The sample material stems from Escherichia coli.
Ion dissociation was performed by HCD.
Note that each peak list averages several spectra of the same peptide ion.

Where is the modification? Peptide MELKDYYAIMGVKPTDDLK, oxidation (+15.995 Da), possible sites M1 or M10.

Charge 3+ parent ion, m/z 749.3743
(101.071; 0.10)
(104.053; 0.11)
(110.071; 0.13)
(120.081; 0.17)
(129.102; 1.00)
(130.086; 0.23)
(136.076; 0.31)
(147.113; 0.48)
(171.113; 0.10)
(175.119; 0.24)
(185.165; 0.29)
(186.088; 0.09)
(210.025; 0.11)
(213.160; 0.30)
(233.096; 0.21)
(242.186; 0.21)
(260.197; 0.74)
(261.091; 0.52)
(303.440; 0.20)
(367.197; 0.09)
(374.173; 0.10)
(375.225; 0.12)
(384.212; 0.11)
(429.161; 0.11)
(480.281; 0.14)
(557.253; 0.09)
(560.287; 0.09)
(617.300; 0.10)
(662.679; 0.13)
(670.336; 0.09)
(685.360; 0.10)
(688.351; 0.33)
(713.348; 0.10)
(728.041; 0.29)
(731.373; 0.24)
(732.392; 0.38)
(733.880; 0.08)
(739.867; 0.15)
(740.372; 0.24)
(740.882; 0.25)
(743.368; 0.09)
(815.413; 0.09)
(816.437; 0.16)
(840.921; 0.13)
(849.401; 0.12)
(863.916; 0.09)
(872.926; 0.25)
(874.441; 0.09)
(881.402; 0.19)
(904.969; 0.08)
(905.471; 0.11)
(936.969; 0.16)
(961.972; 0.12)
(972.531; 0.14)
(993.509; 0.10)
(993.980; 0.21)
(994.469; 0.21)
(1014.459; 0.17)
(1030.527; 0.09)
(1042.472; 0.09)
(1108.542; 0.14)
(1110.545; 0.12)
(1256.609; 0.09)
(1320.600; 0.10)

When tested against b2 at 261.091, y15^2 at 872.926 and b8 at 1014.459, the placement at M10 holds and the placement at M1 does not. Assigned site M10: MELKDYYAIM(+15.99)GVKPTDDLK.

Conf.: 0.99
Explained peaks: 104.053 (immonium M), 129.102 (y1-18), 130.086 (y1-17), 136.076 (immonium Y), 147.113 (y1), 233.096 (a2), 242.186 (y2-18), 260.197 (y2), 261.091 (b2), 374.173 (b3), 375.225 (y3), 429.161 (internal PTDD), 560.287 (y10^2), 617.300 (b5), 662.679 (y17^3), 670.336 (y6-18), 688.351 (y6), 728.041 (prec-64^3), 733.880 (y13^2), 743.368 (prec-18^3), 815.413 (y14^2), 816.437 (y7), 840.921 (y15-64^2), 863.916 (y15-18^2), 872.926 (y15^2), 904.969 (y16-64^2), 905.471 (y16-64^2 isotope), 936.969 (y16^2), 972.531 (y9), 993.509 (y17^2), 993.980 (b17^2), 994.469 (b17^2 isotope), 1014.459 (b8)